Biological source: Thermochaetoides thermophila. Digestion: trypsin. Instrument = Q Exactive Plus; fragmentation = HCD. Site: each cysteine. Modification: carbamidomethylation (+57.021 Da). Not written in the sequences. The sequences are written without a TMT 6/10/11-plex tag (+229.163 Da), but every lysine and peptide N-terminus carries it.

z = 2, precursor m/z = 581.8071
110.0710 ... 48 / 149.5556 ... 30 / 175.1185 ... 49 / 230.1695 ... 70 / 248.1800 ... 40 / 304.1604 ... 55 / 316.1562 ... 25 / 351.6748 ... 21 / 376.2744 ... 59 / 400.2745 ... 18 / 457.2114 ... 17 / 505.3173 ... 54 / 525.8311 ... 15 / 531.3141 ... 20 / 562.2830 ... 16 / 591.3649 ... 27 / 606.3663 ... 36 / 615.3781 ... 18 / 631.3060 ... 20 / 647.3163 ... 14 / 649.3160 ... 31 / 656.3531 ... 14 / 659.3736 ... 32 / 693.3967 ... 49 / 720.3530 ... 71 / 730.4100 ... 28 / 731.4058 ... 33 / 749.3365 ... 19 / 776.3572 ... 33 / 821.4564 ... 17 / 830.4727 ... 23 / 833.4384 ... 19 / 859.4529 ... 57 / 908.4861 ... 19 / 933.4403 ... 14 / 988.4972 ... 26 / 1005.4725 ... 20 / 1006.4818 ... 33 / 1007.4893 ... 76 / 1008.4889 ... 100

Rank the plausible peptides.
1. GLMQAEER: 99%

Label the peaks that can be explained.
{"y(1)": 175.12, "y(2)": 304.16, "b(2)": 400.27, "b(3)": 531.31, "b(4)": 659.37, "b(5)": 730.41, "b(6)": 859.45, "b(7)": 988.50, "tag ion": 230.17}

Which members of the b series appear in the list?
b2, b3, b4, b5, b6 and b7.

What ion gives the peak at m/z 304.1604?
Assignment for m/z 304.1604: y(2), i.e. the last 2 residues (ER), charge 1+.

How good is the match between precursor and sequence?
Referenced to the computed m/z of 581.8080, the error is -1.6 ppm.